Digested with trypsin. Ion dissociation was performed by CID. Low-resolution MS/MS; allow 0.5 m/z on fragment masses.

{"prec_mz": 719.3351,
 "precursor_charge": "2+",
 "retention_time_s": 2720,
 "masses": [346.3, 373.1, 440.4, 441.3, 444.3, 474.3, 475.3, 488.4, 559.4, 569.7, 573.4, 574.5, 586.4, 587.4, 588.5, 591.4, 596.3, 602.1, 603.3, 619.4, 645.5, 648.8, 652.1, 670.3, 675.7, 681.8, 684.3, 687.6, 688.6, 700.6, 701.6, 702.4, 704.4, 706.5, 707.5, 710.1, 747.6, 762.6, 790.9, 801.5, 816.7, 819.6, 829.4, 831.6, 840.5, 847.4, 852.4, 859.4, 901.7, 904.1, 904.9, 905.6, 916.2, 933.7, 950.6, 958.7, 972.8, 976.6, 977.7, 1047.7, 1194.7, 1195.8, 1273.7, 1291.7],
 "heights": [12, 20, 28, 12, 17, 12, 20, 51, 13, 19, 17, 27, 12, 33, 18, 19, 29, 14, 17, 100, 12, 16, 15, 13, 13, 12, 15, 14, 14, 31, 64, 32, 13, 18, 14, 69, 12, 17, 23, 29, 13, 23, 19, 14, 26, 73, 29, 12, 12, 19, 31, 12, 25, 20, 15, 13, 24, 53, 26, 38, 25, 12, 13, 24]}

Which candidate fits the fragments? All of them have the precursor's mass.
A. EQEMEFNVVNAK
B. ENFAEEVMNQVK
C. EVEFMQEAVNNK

ENFAEEVMNQVK, option B.

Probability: 0.99
Peak labels: [(488.4, "y4"), (619.4, "y5 +M"), (847.4, "y7 +EV"), (976.6, "y8 +E"), (1047.7, "y9 +A"), (1194.7, "y10 +F"), (591.4, "b5"), (819.6, "b7 +EV"), (950.6, "b8 +M"), (1291.7, "b11 +NQV"), (444.3, "b4-H2O"), (573.4, "b5-H2O"), (801.5, "b7-H2O"), (1273.7, "b11-H2O"), (710.1, "precursor-H2O++"), (977.7, "y8 M+1"), (1195.8, "y10 M+1")]